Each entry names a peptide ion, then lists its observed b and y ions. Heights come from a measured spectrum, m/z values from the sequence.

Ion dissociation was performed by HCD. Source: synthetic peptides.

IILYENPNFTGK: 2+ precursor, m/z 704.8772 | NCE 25
147.113 14 (y(1));
204.134 69 (y(2));
227.175 999 (b(2));
305.182 100 (y(3));
332.177 4 (y(6)++);
340.259 326 (b(3));
389.198 2 (y(7)++);
452.250 35 (y(4));
453.719 9 (y(8)++);
503.323 44 (b(4));
535.251 42 (y(9)++);
566.293 15 (y(5));
591.793 219 (y(10)++);
632.365 33 (b(5));
648.335 40 (y(11)++);
663.346 300 (y(6));
746.408 31 (b(6));
777.389 248 (y(7));
843.461 1 (b(7));
906.432 328 (y(8));
957.504 3 (b(8));
1069.495 425 (y(9));
1104.572 11 (b(9));
1182.579 596 (y(10));
1205.620 5 (b(10));
1262.642 2 (b(11));
1295.663 24 (y(11))

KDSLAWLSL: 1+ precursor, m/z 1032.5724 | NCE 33
244.129 639 (b(2));
331.161 257 (b(3));
444.245 264 (b(4));
515.282 652 (b(5));
701.362 811 (b(6));
814.446 999 (b(7))

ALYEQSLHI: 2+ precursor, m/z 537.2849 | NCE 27
132.102 29 (y(1));
185.128 331 (b(2));
269.161 242 (y(2));
299.171 7 (y(5)++);
348.192 73 (b(3));
363.693 8 (y(6)++);
382.245 48 (y(3));
445.224 311 (y(7)++);
469.277 155 (y(4));
477.234 25 (b(4));
501.766 50 (y(8)++);
597.336 301 (y(5));
605.293 7 (b(5));
726.378 443 (y(6));
889.441 999 (y(7));
1002.525 23 (y(8))